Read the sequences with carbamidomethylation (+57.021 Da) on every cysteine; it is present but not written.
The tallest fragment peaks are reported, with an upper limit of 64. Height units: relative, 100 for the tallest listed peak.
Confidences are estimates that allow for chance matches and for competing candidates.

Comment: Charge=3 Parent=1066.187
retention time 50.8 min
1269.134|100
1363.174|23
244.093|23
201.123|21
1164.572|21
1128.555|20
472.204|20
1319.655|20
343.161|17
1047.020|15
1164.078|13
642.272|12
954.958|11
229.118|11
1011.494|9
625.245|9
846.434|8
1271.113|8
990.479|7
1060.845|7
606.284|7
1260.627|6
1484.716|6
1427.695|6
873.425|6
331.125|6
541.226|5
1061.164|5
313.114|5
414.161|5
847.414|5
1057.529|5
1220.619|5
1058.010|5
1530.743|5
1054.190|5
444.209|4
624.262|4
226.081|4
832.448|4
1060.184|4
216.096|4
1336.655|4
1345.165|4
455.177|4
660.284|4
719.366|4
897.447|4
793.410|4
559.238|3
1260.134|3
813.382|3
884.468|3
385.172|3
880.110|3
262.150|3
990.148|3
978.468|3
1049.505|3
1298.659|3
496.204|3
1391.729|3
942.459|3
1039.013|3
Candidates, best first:
1. DINESTPLAYALYCGHTACVKLLSQESR (99%)
Modifications: only the fixed ones; Molecular formula: C137H218N38O46S2; Matched intensity: 80%; Measured neutral mass: 3195.539 Da
Assignments: 262.15 y2 | 606.28 y5 | 719.37 y6 | 832.45 y7 | 1391.73 y12 | 793.41 y14^2+ | 873.43 y15^2+ | 954.96 y16^2+ | 1011.49 y17^2+ | 1047.02 y18^2+ | 1128.56 y19^2+ | 1164.08 y20^2+ | 1220.62 y21^2+ | 1269.13 y22^2+ | 1319.66 y23^2+ | 1363.17 y24^2+ | 1427.70 y25^2+ | 1484.72 y26^2+ | 990.15 y26^3+ | 229.12 b2 | 343.16 b3 | 472.20 b4 | 559.24 b5 | 660.28 b6 | 1260.13 y22-18^2+ | 1260.63 y22-17^2+ | 455.18 b4-17 | 541.23 b5-18 | 642.27 b6-18 | 201.12 a2 | 444.21 a4 | 1060.18 p-18^3+ | 216.10 int(SQ) | 226.08 int(NE-18) | 244.09 int(NE) | 313.11 int(NES-18) | 331.13 int(NES) | 990.48 y26^3+ 13C | 1164.57 y20^2+ 13C

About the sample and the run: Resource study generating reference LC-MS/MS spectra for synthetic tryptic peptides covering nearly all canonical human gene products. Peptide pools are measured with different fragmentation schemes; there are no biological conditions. Sample details: run type: standard. Precursor fragmentation: HCD. The sample consists of synthetic peptides.